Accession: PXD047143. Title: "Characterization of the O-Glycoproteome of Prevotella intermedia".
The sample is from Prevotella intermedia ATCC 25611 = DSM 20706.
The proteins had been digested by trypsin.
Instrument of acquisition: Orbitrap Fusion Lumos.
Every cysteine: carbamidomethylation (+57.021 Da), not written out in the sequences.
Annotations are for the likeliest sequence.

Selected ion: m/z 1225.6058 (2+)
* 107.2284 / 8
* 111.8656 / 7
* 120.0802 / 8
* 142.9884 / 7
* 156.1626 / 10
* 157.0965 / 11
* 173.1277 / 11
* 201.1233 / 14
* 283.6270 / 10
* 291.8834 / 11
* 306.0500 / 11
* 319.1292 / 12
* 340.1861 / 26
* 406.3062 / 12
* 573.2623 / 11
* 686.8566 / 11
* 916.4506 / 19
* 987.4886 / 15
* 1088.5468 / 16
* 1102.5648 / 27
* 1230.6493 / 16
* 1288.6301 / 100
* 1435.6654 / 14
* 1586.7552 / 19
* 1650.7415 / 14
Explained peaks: 120.0802 (immonium F), 173.1277 (a2+), 201.1233 (b2+), 340.1861 (PLE internal), 916.4506 (y8+), 987.4886 (y9+), 1288.6301 (y12+), 1435.6654 (y13+), 1586.7552 (y15-CH4SO+), 1650.7415 (y15+)
Rank 1: TVFPLELNTM[+15.9949]PGFAGSSAYYLR, probability 90%
PTMs: oxidation on M10 | Calculated mass: 2449.1988 Da | Precursor mass error: -0.7 ppm | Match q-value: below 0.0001 | Taxon: Prevotella intermedia | Observed mass: 2449.197 Da